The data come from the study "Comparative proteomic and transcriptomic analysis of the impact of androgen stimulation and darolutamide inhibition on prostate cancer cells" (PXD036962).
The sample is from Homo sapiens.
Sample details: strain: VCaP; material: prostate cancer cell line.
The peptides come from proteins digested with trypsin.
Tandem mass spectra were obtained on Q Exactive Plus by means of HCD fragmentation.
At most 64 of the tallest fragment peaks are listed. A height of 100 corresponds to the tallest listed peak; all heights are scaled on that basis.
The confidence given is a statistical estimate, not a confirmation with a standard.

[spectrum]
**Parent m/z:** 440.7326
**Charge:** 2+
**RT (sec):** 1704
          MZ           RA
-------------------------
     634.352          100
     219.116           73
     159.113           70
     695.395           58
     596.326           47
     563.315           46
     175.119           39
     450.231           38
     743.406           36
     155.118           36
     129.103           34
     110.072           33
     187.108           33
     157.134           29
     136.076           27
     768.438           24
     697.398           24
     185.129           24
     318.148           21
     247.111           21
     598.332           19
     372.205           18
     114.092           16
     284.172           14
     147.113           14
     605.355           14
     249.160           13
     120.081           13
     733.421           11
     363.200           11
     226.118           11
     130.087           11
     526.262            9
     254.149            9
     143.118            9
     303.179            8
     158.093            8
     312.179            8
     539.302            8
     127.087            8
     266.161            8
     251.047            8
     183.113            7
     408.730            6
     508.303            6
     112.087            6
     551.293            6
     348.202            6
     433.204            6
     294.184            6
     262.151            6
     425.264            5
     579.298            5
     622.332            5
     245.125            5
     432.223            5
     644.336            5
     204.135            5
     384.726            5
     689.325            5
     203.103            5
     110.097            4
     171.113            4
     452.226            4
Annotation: y1 +R 175.119; y2 +S 262.151; y3 +T 363.200; y4 +S 450.231; y5 +L 563.315; y6 +A 634.352; y7 +V 733.421; b2 +M(ox)V 247.111; b3 +A 318.148; y1-NH3 158.093; y2-NH3 245.125; y4-NH3 433.204; b2-CH4SO 183.113; b3-CH4SO 254.149; a2 219.116; precursor-CH4SO^2 408.730; precursor-NH3^2 432.223; Imm-R-NH3 112.087
Interpretation: M(ox)VALSTSR
Estimated confidence: high, 99%
Close rivals: nothing close
Theoretical neutral mass: 879.4484 Da
Error: +2.5 ppm
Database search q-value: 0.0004
Organism: Homo sapiens
Order not shown by the fragments: none